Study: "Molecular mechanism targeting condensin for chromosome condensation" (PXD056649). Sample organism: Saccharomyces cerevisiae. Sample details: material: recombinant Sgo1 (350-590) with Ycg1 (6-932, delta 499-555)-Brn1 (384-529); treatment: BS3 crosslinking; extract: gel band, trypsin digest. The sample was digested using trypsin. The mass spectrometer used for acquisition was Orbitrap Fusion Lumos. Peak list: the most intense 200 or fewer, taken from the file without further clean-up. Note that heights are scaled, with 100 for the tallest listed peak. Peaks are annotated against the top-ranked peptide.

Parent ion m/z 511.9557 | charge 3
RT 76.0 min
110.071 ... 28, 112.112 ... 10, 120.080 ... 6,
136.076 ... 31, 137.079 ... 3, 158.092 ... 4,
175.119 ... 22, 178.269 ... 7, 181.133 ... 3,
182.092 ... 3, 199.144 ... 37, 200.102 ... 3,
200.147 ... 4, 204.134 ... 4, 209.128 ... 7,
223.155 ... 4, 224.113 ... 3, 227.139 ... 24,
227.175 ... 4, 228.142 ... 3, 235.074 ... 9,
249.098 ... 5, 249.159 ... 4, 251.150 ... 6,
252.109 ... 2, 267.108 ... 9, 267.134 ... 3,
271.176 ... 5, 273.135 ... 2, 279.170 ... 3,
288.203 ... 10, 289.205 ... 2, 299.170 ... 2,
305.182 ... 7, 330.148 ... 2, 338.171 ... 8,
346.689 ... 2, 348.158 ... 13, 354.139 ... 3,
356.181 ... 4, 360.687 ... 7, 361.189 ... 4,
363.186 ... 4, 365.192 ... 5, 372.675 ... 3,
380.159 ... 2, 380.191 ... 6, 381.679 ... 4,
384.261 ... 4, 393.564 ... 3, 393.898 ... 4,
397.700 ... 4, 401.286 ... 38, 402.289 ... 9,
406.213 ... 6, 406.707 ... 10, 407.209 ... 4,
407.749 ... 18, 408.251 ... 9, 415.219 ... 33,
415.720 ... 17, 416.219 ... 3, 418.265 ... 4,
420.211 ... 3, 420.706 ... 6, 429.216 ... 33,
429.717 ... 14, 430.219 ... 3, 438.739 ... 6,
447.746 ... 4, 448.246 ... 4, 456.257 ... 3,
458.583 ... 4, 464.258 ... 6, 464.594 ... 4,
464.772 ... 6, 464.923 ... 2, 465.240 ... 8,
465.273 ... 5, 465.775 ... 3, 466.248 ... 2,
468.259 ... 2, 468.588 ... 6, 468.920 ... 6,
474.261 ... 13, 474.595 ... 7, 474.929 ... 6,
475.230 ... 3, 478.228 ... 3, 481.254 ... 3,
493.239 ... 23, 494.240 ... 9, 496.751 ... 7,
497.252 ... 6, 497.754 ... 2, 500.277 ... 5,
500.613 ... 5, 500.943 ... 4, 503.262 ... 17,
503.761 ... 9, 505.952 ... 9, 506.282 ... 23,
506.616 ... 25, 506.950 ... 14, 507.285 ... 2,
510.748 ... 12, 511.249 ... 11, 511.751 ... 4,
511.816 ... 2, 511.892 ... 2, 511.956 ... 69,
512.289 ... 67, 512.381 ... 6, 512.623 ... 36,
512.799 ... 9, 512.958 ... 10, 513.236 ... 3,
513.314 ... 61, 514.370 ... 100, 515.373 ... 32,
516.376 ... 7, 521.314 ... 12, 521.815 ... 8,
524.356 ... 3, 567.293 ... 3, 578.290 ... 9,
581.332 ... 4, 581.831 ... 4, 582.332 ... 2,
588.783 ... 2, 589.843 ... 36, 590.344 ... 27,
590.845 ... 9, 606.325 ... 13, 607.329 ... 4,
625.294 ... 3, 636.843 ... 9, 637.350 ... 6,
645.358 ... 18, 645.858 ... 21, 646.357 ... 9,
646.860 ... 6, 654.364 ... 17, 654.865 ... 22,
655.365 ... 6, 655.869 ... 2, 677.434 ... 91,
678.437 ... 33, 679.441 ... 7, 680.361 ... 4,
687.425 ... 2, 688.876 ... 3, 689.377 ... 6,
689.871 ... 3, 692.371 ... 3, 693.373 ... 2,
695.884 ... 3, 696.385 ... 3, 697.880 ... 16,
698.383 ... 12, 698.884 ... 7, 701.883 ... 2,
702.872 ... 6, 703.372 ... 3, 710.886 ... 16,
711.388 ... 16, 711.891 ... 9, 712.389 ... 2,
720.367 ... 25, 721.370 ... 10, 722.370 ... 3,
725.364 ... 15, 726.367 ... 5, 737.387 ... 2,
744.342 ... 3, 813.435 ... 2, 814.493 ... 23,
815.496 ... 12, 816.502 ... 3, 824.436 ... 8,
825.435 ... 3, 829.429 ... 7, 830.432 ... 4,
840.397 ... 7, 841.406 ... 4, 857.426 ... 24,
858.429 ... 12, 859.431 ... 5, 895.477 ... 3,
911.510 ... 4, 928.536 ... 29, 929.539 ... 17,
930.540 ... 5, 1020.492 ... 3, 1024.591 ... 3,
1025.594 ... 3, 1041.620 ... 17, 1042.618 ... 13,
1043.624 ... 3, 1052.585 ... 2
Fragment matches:
  175.119 y_1+
  288.203 y_2+
  401.286 y_3+
  514.370 y_4+
  677.434 y_5+
  814.493 y_6+
  407.749 y_6++
  928.536 y_7+
  464.772 y_7++
  1041.620 y_8+
  521.314 y_8++
  589.843 y_9++
  393.564 y_9+++
  654.364 y_10++
  697.880 y_11++
  227.139 b_2+
  356.181 b_3+
  493.239 b_4+
  606.325 b_5+
  720.367 b_6+
  360.687 b_6++
  857.426 b_7+
  429.216 b_7++
  1020.492 b_8+
  567.293 b_9++
  158.092 y_1-NH3+
  271.176 y_2-NH3+
  384.261 y_3-NH3+
  911.510 y_7-NH3+
  456.257 y_7-NH3++
  1024.591 y_8-NH3+
  581.332 y_9-NH3++
  645.358 y_10-H2O++
  688.876 y_11-H2O++
  209.128 b_2-H2O+
  338.171 b_3-H2O+
  475.230 b_4-H2O+
  840.397 b_7-NH3+
  420.211 b_7-H2O++
  420.706 b_7-NH3++
  112.112 a_1+
  199.144 a_2+
  692.371 a_6+
  829.429 a_7+
  505.952 parent-H2O+++
  506.282 parent-NH3+++
  511.956 parent+++
  223.155 int. HL-CO
  224.113 int. NH-CO
  227.175 int. IL
  249.098 int. EH-H2O
  251.150 int. HL
  252.109 int. NH
  267.108 int. EH
  354.139 int. SEH
  365.192 int. HLN
  380.191 int. EHL
  110.071 Imm-H
  136.076 Imm-Y
  137.079 Imm-Y iso1
  200.147 a_2+ iso1
  228.142 b_2+ iso1
  289.205 y_2+ iso1
  361.189 b_6++ iso1
  393.898 y_9+++ iso1
  402.289 y_3+ iso1
  408.251 y_6++ iso1
  429.717 b_7++ iso1
  430.219 b_7++ iso2
  465.273 y_7++ iso1
  465.775 y_7++ iso2
  494.240 b_4+ iso1
  506.616 parent-NH3+++ iso1
  506.950 parent-NH3+++ iso2
  507.285 parent-NH3+++ iso3
  512.289 parent+++ iso1
  512.623 parent+++ iso2
  512.958 parent+++ iso3
  515.373 y_4+ iso1
  516.376 y_4+ iso2
  521.815 y_8++ iso1
  581.831 y_9-NH3++ iso1
  582.332 y_9-NH3++ iso2
  590.344 y_9++ iso1
  590.845 y_9++ iso2
  607.329 b_5+ iso1
  645.858 y_10-H2O++ iso1
  646.357 y_10-H2O++ iso2
  646.860 y_10-H2O++ iso3
  654.865 y_10++ iso1
  655.365 y_10++ iso2
  655.869 y_10++ iso3
  678.437 y_5+ iso1
  679.441 y_5+ iso2
  698.383 y_11++ iso1
  698.884 y_11++ iso2
  721.370 b_6+ iso1
  722.370 b_6+ iso2
  815.496 y_6+ iso1
  816.502 y_6+ iso2
  830.432 a_7+ iso1
  841.406 b_7-NH3+ iso1
  858.429 b_7+ iso1
  859.431 b_7+ iso2
  929.539 y_7+ iso1
  930.540 y_7+ iso2
  1025.594 y_8-NH3+ iso1
  1042.618 y_8+ iso1
  1043.624 y_8+ iso2
Possible sequences:
1) (+26)-LSEHLNHYILLR (prob. 0.90)
Modified residues: an acetaldehyde adduct on the N-terminus
Theoretical neutral mass: 1532.8463 Da
Error: -0.7 ppm
Explained intensity: 72%
Protein: Condensin complex subunit 3 (YCG1, Q06680)
Protein positions: 388-399
Protein's organism: Saccharomyces cerevisiae
Neutral mass: 1532.845 Da